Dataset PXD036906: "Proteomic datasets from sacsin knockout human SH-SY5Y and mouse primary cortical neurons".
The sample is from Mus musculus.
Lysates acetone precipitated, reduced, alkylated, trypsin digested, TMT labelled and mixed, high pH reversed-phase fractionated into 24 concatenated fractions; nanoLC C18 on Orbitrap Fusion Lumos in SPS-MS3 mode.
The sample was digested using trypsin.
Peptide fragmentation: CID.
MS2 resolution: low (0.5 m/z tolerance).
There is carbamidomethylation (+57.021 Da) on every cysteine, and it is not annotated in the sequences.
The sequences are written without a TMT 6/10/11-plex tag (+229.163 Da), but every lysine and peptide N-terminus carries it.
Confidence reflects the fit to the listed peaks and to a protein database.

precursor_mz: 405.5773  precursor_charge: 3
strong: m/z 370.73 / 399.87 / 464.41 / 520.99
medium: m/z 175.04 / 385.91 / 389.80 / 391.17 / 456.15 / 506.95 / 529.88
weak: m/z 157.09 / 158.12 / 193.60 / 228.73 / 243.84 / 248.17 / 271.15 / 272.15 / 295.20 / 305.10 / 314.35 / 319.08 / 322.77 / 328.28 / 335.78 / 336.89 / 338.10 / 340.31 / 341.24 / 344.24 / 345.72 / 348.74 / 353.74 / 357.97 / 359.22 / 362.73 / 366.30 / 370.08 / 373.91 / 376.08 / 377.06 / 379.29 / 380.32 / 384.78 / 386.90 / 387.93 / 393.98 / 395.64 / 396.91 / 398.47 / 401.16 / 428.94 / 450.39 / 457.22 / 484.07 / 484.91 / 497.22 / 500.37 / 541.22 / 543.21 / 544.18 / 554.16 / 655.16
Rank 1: RQGTSPALR
ID confidence: very high, 99%
Chemical formula: C48[13C]4H92N17[15N]O15 | Monoisotopic mass: 1213.7094 Da | Matched intensity: 36% | Protein's organism: Mus musculus | Precursor neutral mass: 1213.710 Da | Residues the ladder does not order: R1-S5
Matched peaks:
- 399.87: prec-H2O^3+
- 520.99: b8^2+
- 464.41: b7^2+
- 456.15: y4
- 175.04: y1
- 380.32: b5^2+
- 457.22: y4 M+1
- 359.22: y3